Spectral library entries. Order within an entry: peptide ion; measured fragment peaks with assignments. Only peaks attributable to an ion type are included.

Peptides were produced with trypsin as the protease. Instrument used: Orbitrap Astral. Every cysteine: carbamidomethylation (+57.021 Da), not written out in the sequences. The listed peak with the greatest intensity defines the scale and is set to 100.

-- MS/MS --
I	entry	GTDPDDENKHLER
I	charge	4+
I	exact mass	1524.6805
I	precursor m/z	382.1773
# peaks
{110.071, 34} imm(H)
{131.081, 56} a2+
{141.066, 47} b2-H2O+
{159.076, 40} b2+
{175.118, 35} y1+
{277.655, 52} y4++
{417.245, 43} y3+
{418.201, 100} y10+++
{554.303, 66} y4+
{578.272, 58} y9++
Match confidence: 99%

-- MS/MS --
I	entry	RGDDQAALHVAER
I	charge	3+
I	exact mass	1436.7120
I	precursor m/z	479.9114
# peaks
{110.071, 100} imm(H)
{175.118, 48} y1+
{306.166, 56} y5++
{375.198, 46} y3+
{444.183, 28} b4+
{474.267, 66} y4+
{482.733, 22} b9++
{572.240, 41} b5+
{611.325, 56} y5+
{643.278, 21} b6+
{714.315, 25} b7+
{799.405, 23} a8+
{827.399, 32} b8+
Match confidence: 99%

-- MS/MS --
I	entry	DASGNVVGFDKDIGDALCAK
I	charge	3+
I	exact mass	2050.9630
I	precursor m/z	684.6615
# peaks
{120.081, 17} imm(F)
{129.102, 33} y1-H2O+
{147.112, 17} y1+
{159.076, 100} a2+
{187.071, 53} b2+
{218.150, 13} y2+
{244.128, 13} internal DK
{259.103, 30} internal SGN
{271.139, 16} internal GNV
{274.103, 10} b3+
{358.172, 16} internal SGNV
{378.180, 40} y3+
{428.140, 19} b5-NH3+
{544.235, 11} b6+
{562.301, 27} y5+
{676.828, 9} y12++
{705.338, 28} y13++
{734.350, 33} y7+
{754.873, 32} y14++
{804.405, 11} y15++
{847.432, 19} y8+
{933.458, 15} y18++
{962.459, 29} y9+
Match confidence: 99%

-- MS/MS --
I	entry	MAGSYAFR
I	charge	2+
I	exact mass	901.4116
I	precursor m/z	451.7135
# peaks
{120.081, 12} imm(F)
{136.075, 44} imm(Y)
{175.090, 59} a2+
{175.119, 19} y1+
{203.085, 25} b2+
{393.224, 12} y3+
{556.288, 10} y4+
{700.341, 100} y6+
{771.377, 56} y7+
Match confidence: 98%

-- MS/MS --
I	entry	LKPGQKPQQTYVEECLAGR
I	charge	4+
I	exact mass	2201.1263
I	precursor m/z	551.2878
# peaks
{133.043, 31} imm(C(cam))
{136.075, 36} imm(Y)
{158.092, 10} y1-NH3+
{175.119, 19} y1+
{215.113, 11} y2-NH3+
{232.140, 40} y2+
{242.186, 41} b2+
{288.649, 11} y5++
{303.177, 100} y3+
{411.235, 11} internal KPGQ
{416.261, 65} y4+
{576.291, 42} y5+
{635.350, 15} b11++
{705.334, 26} y6+
{813.925, 11} b14++
{834.376, 14} y7+
Match confidence: 98%

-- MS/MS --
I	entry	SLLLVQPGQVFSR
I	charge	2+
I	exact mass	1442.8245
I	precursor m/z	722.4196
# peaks
{175.119, 36} y1+
{201.123, 76} b2+
{314.207, 81} b3+
{427.291, 36} b4+
{790.421, 100} y7+
{901.452, 33} y8-NH3+
{918.478, 68} y8+
{1017.546, 58} y9+
Match confidence: 99%